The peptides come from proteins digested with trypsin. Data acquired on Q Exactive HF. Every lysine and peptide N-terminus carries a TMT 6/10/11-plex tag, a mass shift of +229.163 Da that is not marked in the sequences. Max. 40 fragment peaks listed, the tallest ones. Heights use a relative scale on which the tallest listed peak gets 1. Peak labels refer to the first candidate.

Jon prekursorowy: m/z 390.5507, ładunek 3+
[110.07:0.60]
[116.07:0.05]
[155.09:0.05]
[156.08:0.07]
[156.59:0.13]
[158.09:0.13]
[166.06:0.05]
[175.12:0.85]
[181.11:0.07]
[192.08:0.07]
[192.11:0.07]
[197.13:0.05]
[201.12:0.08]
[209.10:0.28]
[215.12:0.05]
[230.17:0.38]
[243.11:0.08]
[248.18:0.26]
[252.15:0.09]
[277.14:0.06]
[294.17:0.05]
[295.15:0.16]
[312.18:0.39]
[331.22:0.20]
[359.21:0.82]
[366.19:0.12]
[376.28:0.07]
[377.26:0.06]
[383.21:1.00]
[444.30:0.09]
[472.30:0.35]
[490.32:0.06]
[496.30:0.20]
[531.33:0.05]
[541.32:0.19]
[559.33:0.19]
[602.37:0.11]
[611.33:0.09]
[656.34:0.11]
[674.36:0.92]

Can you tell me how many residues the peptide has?
A total of 8 residues.

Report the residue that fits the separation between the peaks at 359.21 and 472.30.
They sit 113.09 apart, and that matches leucine or isoleucine (L/I) (residue mass 113.08).

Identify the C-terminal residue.
It is arginine (R).

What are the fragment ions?
175.12 y1
312.18 y2
156.59 y2(2+)
383.21 y3
192.11 y3(2+)
496.30 y4
611.33 y5
359.21 b1
472.30 b2
559.33 b3
674.36 b4
158.09 y1-NH3
294.17 y2-H2O
295.15 y2-NH3
366.19 y3-NH3
541.32 b3-H2O
656.34 b4-H2O
331.22 a1
444.30 a2
531.33 a3
181.11 internal-AH-CO
201.12 internal-LS
209.10 internal-AH
110.07 Imm-H
230.17 whole tag

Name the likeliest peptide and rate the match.
ELSDIAHR (99%)

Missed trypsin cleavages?
Missed sites: 0.

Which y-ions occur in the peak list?
y1, y2, y3, y4 and y5.

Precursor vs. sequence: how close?
A theoretical m/z of 390.5541 puts the error at -8.6 ppm.

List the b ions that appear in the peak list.
b1, b2, b3 and b4.